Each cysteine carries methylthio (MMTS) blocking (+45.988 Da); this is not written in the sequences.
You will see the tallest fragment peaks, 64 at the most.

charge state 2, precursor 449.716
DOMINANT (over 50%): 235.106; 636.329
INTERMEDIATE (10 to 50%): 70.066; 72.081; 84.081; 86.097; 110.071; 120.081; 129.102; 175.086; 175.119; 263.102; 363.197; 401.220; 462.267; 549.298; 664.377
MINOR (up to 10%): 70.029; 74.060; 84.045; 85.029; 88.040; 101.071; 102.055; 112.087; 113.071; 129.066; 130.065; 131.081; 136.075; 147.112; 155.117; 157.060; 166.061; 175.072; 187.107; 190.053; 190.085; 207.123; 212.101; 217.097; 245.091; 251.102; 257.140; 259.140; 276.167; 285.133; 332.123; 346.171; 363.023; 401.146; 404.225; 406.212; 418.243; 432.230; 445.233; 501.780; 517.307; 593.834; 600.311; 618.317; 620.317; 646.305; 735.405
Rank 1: DFSSVSTR
Certainty: very high
Close rivals: none in contention
PTMs: none; Chemical formula: C37H59N11O15; Calculated mass: 897.4192 Da; Bond coverage: 6 of 7; Organism: Saccharomyces cerevisiae; Observed mass: 897.417 Da
Matched peaks:
175.119 y1
276.167 y2
363.197 y3
462.267 y4
549.298 y5
636.329 y6
263.102 b2
259.140 y2-NH3
346.171 y3-NH3
618.317 y6-H2O
245.091 b2-H2O
332.123 b3-H2O
88.040 a1
235.106 a2
157.060 internal SS-H2O
175.072 internal SS
187.107 internal SV
72.081 Imm-V
74.060 Imm-T
112.087 Imm-R-NH3
120.081 Imm-F

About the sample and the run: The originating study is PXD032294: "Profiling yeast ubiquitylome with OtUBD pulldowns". Sample species: Saccharomyces cerevisiae. Conditions of this sample: material: whole cell lysate, affinity pulldown eluate; medium: YPD; time: mid-exponential phase. Enzyme used for proteolysis: trypsin. Instrument of acquisition: Q Exactive.